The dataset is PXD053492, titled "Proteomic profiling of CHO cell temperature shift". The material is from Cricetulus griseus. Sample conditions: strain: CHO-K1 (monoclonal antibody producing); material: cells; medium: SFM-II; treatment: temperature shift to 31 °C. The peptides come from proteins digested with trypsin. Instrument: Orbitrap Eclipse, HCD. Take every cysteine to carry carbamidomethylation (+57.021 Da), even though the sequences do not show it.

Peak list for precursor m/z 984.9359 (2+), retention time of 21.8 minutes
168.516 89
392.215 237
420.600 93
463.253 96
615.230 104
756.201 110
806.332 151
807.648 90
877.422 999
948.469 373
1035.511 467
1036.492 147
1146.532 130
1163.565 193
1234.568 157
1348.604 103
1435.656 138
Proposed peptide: SSQGSSSNAQSAPSETASASK (high)
Mods: none
Elemental formula: C75H125N25O37
Calculated mass: 1967.8668 Da
Error: -4.9 ppm
Intensity explained: 80%
Cleavages seen: 8 of 20
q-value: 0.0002
Fragment annotation: 392.22: y4; 463.25: y5; 806.33: b9; 877.42: y9; 948.47: y10; 1035.51: y11; 1146.53: y12-NH3; 1163.57: y12; 1234.57: y13; 1435.66: y15